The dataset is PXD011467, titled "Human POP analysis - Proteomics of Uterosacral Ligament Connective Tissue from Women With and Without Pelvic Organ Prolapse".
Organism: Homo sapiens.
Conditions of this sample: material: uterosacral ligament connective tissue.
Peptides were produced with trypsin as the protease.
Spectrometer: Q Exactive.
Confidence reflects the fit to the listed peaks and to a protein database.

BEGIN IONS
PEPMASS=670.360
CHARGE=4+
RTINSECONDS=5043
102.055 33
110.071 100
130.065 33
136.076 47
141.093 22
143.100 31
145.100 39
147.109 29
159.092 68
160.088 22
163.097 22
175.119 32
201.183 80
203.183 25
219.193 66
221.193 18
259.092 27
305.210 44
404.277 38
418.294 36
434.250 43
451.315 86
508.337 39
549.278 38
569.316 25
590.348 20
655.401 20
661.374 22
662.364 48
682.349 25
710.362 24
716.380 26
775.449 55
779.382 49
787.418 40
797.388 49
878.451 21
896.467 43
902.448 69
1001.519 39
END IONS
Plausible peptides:
#1 (itraq8)-EDLIWELLNQAQEHFGK(itraq8) (90%)
Theoretical neutral mass: 2677.4325 Da; Share of listed intensity explained: 36%; Cleavages seen: 7 of 16; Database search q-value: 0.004; Source protein: Serotransferrin (TF, P02787); Order not fixed by the main ion series: W5-H14
Annotated peaks:
451.315 → y_1
508.337 → y_2
655.401 → y_3
434.250 → b_1
549.278 → b_2
662.364 → b_3
775.449 → b_4
102.055 → imm(E)
110.071 → imm(H)
159.092 → imm(W)
305.210 → tag ion